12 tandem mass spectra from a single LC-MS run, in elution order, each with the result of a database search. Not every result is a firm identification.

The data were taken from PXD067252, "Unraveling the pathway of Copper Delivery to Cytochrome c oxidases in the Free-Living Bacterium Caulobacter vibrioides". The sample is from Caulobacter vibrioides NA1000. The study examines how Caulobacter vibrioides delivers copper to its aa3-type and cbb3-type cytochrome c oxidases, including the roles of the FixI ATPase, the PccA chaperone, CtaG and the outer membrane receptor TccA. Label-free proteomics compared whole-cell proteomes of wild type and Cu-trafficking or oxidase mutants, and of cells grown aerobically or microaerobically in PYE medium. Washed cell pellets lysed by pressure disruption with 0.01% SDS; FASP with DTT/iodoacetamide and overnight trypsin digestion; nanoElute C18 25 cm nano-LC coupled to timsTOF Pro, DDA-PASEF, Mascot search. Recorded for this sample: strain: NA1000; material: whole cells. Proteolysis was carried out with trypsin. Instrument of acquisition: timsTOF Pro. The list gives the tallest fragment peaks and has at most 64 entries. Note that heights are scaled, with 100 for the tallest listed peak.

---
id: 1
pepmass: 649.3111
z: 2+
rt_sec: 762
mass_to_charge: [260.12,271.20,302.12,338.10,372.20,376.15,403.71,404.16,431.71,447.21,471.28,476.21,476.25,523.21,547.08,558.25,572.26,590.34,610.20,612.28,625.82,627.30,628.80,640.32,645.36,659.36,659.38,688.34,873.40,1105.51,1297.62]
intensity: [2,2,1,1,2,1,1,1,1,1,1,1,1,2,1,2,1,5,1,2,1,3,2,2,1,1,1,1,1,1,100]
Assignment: TMTSATDTTGRR, 0.60; else other, 0.40
Peak identities:
m/z 403.71: y7 2+
m/z 471.28: y4-H2O
m/z 590.34: y5
m/z 640.32: prec-H2O 2+
m/z 688.34: y6-NH3
m/z 1105.51: b11-H2O
m/z 1297.62: prec

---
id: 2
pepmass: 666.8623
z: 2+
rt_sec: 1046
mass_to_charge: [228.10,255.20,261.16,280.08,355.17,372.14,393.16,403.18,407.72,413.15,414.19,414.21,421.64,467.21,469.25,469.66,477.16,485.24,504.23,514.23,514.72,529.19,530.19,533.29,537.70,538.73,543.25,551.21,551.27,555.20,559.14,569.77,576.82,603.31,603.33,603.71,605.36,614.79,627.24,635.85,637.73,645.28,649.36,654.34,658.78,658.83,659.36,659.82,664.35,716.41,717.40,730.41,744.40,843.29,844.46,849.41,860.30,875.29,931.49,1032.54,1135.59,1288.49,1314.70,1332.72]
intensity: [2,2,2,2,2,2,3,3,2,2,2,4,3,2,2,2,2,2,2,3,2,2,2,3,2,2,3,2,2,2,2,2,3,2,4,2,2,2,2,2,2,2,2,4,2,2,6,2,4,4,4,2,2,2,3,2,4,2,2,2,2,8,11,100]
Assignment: KATTSQLANVGSR, 0.90
From protein: OAR protein (CCNA_00776, A0A0H3C5J4)
Peak identities:
m/z 603.33: y6
m/z 716.41: y7
m/z 730.41: b7
m/z 844.46: y8
m/z 931.49: y9
m/z 1032.54: y10
m/z 1332.72: prec

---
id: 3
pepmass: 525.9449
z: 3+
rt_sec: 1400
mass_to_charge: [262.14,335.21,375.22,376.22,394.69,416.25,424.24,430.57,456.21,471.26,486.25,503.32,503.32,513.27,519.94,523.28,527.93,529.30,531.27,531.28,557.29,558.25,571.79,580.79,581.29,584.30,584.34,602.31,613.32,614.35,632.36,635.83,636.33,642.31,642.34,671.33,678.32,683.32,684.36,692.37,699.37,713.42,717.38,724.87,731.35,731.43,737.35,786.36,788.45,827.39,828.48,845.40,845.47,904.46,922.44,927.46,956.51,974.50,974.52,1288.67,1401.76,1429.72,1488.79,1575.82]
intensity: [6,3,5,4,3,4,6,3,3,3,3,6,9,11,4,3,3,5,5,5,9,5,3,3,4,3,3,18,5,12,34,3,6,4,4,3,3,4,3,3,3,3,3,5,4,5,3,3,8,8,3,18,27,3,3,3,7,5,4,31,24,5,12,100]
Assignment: SSLKDAEGGVEKLDK, 0.99
From protein: TraB superfamily protein (CCNA_02312, A0A0H3CA42)
Peak identities:
m/z 262.14: y2
m/z 375.22: y3
m/z 394.69: b8 2+
m/z 416.25: b4
m/z 486.25: int. EKLD
m/z 503.32: y4
m/z 513.27: b5-H2O
m/z 519.94: prec-H2O 3+
m/z 523.28: y10 2+
m/z 531.27: b5
m/z 571.79: y11-H2O 2+
m/z 580.79: y11 2+
m/z 581.29: y11 2+ isotope
m/z 584.30: b6-H2O
m/z 602.31: b6
m/z 614.35: y5-H2O
m/z 632.36: y5
m/z 635.83: y12-H2O 2+
m/z 636.33: y12-NH3 2+
m/z 692.37: y13-H2O 2+
m/z 713.42: y6-H2O
m/z 731.35: b7
m/z 731.43: y6
m/z 788.45: y7
m/z 827.39: b9-H2O
m/z 845.40: b9
m/z 845.47: y8
m/z 927.46: b10-NH3
m/z 956.51: y9-H2O
m/z 974.52: y9
m/z 1288.67: y12
m/z 1401.76: y13
m/z 1429.72: b14
m/z 1488.79: y14
m/z 1575.82: prec

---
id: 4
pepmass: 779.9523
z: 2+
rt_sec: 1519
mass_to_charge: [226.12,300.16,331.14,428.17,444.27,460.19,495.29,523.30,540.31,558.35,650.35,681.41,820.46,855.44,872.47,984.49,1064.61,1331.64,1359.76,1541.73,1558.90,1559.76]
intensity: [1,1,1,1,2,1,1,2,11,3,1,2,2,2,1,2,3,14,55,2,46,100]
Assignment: AKPPTPASVVAPPQAK, 0.60; else other, 0.40
Peak identities:
m/z 495.29: b5
m/z 540.31: y5
m/z 1064.61: y11
m/z 1359.76: y14
m/z 1558.90: prec
Likely interfering peptide: LDAMQEAQDQVRR, 2+, precursor 780.38. Ions: b3 300.16, y4 558.35, y7 872.47, y11 1331.64

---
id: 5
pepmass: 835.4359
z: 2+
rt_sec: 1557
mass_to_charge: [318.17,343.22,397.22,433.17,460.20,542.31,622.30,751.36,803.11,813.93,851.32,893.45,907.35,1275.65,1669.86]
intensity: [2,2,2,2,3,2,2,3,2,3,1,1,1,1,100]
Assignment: MEATVLTRPEGAAPAR, 0.60; else other, 0.40
Peak identities:
m/z 343.22: y3
m/z 397.22: y4-NH3
m/z 433.17: b4
m/z 542.31: y6
m/z 1669.86: prec

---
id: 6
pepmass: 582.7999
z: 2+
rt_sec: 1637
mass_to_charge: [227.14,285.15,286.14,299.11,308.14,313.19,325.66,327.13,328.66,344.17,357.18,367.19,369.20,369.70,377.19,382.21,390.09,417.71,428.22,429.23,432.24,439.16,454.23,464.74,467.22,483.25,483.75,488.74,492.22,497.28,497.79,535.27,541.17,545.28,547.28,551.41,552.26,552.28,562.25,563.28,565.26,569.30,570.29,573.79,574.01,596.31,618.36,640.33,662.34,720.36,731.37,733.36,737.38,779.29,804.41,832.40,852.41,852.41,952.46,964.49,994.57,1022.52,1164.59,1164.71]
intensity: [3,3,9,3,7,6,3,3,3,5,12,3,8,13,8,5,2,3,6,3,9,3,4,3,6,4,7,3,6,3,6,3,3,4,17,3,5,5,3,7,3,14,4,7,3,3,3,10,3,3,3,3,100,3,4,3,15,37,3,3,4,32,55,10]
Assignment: AAGLDPAHAWR, 0.99
From protein: Histidine protein kinase DivJ (divJ, Q03228)
Peak identities:
m/z 286.14: int. GLD
m/z 313.19: b4
m/z 344.17: y2-NH3
m/z 357.18: int. AGLD
m/z 367.19: b8 2+
m/z 369.20: y6 2+
m/z 377.19: int. PAHA
m/z 417.71: y7-H2O 2+
m/z 428.22: b5
m/z 432.24: y3
m/z 483.25: y8 2+
m/z 547.28: y10 2+
m/z 552.26: y4-NH3
m/z 563.28: int. PAHAW
m/z 569.30: y4
m/z 573.79: prec-H2O 2+
m/z 596.31: b7
m/z 640.33: y5
m/z 720.36: y6-NH3
m/z 733.36: b8
m/z 737.38: y6
m/z 804.41: b9
m/z 852.41: y7
m/z 1022.52: y9
m/z 1164.59: prec

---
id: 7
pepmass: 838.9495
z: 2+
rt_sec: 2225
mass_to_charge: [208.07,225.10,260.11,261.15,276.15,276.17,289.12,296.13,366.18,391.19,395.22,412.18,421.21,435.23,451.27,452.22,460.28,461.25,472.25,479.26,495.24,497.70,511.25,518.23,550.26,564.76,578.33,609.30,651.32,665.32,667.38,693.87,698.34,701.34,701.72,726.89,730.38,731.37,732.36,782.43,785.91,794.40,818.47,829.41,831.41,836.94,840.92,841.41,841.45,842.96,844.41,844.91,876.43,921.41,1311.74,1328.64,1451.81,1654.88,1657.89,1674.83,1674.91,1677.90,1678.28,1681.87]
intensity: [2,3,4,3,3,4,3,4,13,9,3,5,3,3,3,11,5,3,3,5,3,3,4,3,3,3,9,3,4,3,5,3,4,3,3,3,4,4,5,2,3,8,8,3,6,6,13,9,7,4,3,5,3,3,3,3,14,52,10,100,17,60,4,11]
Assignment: DLHLVIQQPEIDTR, 0.90
From protein: DNA integration/recombination/inversion protein (CCNA_03481, A0A0H3CF19)
Peak identities:
m/z 276.17: y2
m/z 366.18: b3
m/z 391.19: y3
m/z 421.21: y7-NH3 2+
m/z 451.27: a4
m/z 461.25: b4-H2O
m/z 479.26: b4
m/z 578.33: b5
m/z 730.38: y6
m/z 841.41: y7-NH3
m/z 1311.74: y11
Likely interfering peptide: SHAGVAQSMFQALAEK, 2+, precursor 837.92. Ions: b3 296.13, y4 460.28, b7 651.32, b13 1328.64

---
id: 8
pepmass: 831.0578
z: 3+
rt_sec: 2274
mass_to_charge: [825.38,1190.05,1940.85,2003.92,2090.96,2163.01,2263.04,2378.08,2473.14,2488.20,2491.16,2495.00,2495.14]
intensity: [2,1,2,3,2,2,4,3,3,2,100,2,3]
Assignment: IDTASHEDRPEWMGTVDFSGLK, 0.60; else other, 0.40
Peak identities:
m/z 825.38: prec-NH3 3+
m/z 1940.85: b17
m/z 2003.92: y17
m/z 2090.96: y18
m/z 2263.04: y20
m/z 2378.08: y21
m/z 2491.16: prec

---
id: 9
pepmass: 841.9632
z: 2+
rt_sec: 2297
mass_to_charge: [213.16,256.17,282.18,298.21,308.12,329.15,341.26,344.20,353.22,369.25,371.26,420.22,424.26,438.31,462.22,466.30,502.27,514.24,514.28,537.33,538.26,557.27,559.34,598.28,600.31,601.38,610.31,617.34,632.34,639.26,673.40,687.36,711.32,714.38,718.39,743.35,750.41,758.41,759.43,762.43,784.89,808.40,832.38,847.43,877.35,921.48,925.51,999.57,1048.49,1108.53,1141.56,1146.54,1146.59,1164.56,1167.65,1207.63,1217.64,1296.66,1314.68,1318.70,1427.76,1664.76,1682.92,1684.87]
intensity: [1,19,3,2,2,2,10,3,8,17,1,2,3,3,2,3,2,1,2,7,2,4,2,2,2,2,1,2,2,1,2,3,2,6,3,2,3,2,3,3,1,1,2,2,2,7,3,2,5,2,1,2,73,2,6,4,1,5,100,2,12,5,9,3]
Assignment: ALALPAPQYAEVNGIR, 0.90
From protein: Epoxide hydrolase (CCNA_01287, A0A0H3C661)
Peak identities:
m/z 256.17: b3
m/z 298.21: int. LAL
m/z 341.26: a4
m/z 353.22: int. ALPA
m/z 369.25: b4
m/z 438.31: a5
m/z 466.30: b5
m/z 537.33: b6
m/z 557.27: int. PAPQY
m/z 600.31: y11-H2O 2+
m/z 687.36: y6
m/z 714.38: y13 2+
m/z 758.41: y7
m/z 921.48: y8
m/z 925.51: b9
m/z 1146.59: y10
m/z 1207.63: b12-NH3
m/z 1217.64: y11
m/z 1296.66: y12-H2O
m/z 1314.68: y12
m/z 1427.76: y13
m/z 1682.92: prec

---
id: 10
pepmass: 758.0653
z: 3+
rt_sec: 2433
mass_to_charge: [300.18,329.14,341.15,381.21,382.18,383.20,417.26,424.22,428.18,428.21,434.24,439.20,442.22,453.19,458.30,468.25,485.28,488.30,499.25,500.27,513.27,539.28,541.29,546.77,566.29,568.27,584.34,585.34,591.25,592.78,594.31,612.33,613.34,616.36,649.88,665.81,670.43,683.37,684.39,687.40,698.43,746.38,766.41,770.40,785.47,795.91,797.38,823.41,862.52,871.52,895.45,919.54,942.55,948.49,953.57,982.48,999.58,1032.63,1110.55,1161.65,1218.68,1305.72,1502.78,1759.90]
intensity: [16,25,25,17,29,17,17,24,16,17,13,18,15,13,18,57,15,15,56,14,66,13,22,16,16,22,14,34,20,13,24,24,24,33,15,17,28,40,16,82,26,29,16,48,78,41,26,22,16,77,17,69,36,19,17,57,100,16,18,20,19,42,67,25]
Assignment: ALEAGAVASPDQYGALAAQEVLK, 0.99
From protein: Glutathione hydrolase proenzyme (CCNA_00103, A0A0H3C2R7)
Peak identities:
m/z 329.14: int. AQE
m/z 341.15: int. PDQ
m/z 428.18: int. SPDQ
m/z 428.21: int. AQEV
m/z 488.30: y4
m/z 513.27: b6
m/z 584.34: a7
m/z 612.33: b7
m/z 616.36: y5
m/z 683.37: b8
m/z 687.40: y6
m/z 770.40: b9
m/z 871.52: y8
m/z 942.55: y9
m/z 982.48: b11
m/z 999.58: y10
m/z 1110.55: b12
m/z 1502.78: y14
m/z 1759.90: y17

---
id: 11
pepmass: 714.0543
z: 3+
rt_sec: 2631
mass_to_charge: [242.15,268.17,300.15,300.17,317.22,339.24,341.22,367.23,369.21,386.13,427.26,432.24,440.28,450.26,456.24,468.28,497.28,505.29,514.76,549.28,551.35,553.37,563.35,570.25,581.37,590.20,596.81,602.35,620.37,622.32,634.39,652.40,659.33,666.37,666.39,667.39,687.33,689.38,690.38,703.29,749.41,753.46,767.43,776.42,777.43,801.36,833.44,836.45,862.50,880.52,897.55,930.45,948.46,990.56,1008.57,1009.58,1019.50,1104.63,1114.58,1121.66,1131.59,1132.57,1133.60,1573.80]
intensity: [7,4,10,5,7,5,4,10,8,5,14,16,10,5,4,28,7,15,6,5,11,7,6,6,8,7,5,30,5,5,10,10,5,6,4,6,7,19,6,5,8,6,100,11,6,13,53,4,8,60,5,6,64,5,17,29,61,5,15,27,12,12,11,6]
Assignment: TPGLVLADIQLADGSSGIDAVK, 0.99
From protein: Anti-anti sigma factor/receiver protein PhyR (phyR, A0A0H3CBZ6)
Peak identities:
m/z 242.15: int. IQ
m/z 300.15: int. LAD
m/z 317.22: y3
m/z 341.22: a4
m/z 367.23: int. PGLV
m/z 369.21: b4
m/z 432.24: y4
m/z 440.28: a5
m/z 450.26: b5-H2O
m/z 468.28: b5
m/z 551.35: int. PGLVLA
m/z 553.37: a6
m/z 563.35: b6-H2O
m/z 581.37: b6
m/z 602.35: y6
m/z 622.32: y13-NH3 2+
m/z 634.39: b7-H2O
m/z 652.40: b7
m/z 689.38: y7
m/z 749.41: b8-H2O
m/z 767.43: b8
m/z 776.42: y8
m/z 833.44: y9
m/z 862.50: b9-H2O
m/z 880.52: b9
m/z 930.45: y10-H2O
m/z 948.46: y10
m/z 990.56: b10-H2O
m/z 1008.57: b10
m/z 1019.50: y11
m/z 1104.63: b11-NH3
m/z 1114.58: y12-H2O
m/z 1121.66: b11
m/z 1132.57: y12

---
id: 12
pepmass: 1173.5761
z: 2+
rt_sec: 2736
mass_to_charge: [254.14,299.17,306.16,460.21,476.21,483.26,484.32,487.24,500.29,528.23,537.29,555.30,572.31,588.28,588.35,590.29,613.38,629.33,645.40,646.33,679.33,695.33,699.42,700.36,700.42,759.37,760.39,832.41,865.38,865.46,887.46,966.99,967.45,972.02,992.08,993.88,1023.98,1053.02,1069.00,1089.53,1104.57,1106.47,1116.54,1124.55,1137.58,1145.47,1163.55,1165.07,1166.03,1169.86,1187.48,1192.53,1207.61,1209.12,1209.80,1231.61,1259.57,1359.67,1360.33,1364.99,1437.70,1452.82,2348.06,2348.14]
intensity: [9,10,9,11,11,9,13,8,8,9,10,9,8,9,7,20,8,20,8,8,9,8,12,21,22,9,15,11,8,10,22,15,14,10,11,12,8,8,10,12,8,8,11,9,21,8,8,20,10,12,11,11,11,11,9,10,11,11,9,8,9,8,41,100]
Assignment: AVTAASAGAMNAVC(cam)LAQGLIDEGR, 0.90
From protein: Patatin-like phospholipase (CCNA_03494, A0A0H3CD81)
Peak identities:
m/z 476.21: y4
m/z 483.26: b6-H2O
m/z 572.31: b7
m/z 629.33: b8
m/z 700.36: b9
m/z 887.46: y8
m/z 1165.07: prec-NH3 2+
m/z 1231.61: y11